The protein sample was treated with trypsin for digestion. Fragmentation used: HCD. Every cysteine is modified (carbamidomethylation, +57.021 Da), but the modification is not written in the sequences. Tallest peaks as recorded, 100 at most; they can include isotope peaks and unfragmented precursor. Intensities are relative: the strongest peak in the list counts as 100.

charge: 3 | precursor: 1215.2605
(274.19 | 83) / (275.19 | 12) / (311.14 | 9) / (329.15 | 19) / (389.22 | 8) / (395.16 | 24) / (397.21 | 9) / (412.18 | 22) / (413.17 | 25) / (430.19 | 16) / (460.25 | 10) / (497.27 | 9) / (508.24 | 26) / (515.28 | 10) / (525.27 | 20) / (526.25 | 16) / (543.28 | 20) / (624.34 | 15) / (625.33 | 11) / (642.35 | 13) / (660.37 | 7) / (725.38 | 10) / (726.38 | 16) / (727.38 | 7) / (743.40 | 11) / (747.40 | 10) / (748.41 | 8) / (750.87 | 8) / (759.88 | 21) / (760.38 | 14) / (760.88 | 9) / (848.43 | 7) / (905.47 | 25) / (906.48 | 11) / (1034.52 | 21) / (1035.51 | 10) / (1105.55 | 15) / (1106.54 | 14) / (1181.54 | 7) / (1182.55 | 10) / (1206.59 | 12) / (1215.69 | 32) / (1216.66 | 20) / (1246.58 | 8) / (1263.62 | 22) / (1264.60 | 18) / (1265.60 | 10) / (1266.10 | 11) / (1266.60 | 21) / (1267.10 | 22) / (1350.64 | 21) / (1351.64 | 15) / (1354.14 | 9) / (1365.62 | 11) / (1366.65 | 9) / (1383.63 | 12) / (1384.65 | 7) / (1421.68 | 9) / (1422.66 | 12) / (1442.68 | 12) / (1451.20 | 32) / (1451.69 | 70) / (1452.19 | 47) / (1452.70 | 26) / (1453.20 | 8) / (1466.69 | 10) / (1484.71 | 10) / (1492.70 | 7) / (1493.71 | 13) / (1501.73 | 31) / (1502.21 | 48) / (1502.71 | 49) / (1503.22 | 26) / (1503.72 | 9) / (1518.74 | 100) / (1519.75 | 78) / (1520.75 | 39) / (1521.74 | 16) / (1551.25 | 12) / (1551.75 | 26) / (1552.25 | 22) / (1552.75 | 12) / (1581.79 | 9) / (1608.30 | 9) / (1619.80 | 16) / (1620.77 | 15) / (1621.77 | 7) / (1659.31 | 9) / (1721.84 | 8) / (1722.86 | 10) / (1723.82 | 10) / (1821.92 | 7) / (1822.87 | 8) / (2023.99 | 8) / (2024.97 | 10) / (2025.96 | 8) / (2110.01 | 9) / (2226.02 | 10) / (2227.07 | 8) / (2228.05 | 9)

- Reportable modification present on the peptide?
  No reportable modification.

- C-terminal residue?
  Arginine, R.

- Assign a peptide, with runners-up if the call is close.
    QAETLVTPVSSPHASDTTTTTPASGTAESASTVADVR (99%)

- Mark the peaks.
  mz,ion
274.19,y(2)+
275.19,y(2)+ M+1
311.14,b(3)-H2O+
329.15,b(3)+
389.22,y(3)+
412.18,b(4)-H2O+
413.17,b(4)-NH3+
430.19,b(4)+
460.25,y(4)+
515.28,a(5)+
525.27,b(5)-H2O+
526.25,b(5)-NH3+
543.28,b(5)+
624.34,b(6)-H2O+
625.33,b(6)-NH3+
642.35,b(6)+
660.37,y(6)+
725.38,b(7)-H2O+
726.38,b(7)-NH3+
727.38,b(7)-NH3+ M+1
743.40,b(7)+
747.40,y(7)+
748.41,y(7)+ M+1
750.87,y(16)-H2O++
759.88,y(16)++
760.38,y(16)++ M+1
760.88,y(16)++ M+2
905.47,y(9)+
906.48,y(9)+ M+1
1034.52,y(10)+
1105.55,y(11)+
1106.54,y(11)+ M+1
1182.55,b(24)-NH3++
1206.59,y(12)+
1246.58,y(13)-NH3+
1263.62,y(13)+
1350.64,y(14)+
1351.64,y(14)+ M+1
1421.68,y(15)+
1442.68,y(30)-NH3++
1451.20,y(30)++
1492.70,b(31)++
1501.73,y(31)++
1518.74,y(16)+
1519.75,y(16)+ M+1
1520.75,y(16)+ M+2
1521.74,y(16)+ M+3
1551.25,y(32)++
1551.75,y(32)++ M+1
1552.25,y(32)++ M+2
1552.75,y(32)++ M+3
1619.80,y(17)+
1620.77,b(16)+
1621.77,b(16)+ M+1
1721.84,b(17)+
1822.87,b(18)+
2023.99,y(21)+
2226.02,y(23)+

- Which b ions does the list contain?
  b3, b4, b5, b6, b7, b16, b17, b18 and b31.

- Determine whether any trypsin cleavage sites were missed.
  Count: 0.